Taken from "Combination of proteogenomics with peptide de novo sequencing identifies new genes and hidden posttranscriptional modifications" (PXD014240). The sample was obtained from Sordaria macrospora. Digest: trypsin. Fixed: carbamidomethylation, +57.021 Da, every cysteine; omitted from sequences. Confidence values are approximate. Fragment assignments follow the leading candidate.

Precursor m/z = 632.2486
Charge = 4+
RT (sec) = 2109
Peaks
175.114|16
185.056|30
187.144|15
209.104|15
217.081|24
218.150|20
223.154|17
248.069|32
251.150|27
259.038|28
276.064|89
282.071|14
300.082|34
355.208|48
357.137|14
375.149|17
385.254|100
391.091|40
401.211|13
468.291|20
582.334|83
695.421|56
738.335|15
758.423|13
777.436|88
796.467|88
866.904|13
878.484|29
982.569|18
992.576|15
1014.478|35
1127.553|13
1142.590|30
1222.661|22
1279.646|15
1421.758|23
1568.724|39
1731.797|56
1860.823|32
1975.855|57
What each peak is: 218.150 = y2 | 355.208 = y3 | 468.291 = y4 | 582.334 = y5 | 695.421 = y6 | 796.467 = y7 | 982.569 = y9 | 1142.590 = y10 | 1279.646 = y11 | 1568.724 = y13 | 1731.797 = y14 | 1860.823 = y15 | 1975.855 = y16 | 276.064 = b2 | 391.091 = b3 | 248.069 = a2 | 209.104 = internal HA | 223.154 = internal LH-CO | 251.150 = internal LH
Proposed peptide: DCDCDEYCEHCSVTLNLHAK
Confidence in the match: very strong
Close rivals: none close
Modifications: only the fixed ones; Formula: C100H152N30O39S4; Calculated monoisotopic mass: 2524.9716 Da; Precursor mass error: -2.5 ppm; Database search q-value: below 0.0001; Species: Sordaria macrospora; Precursor neutral mass: 2524.965 Da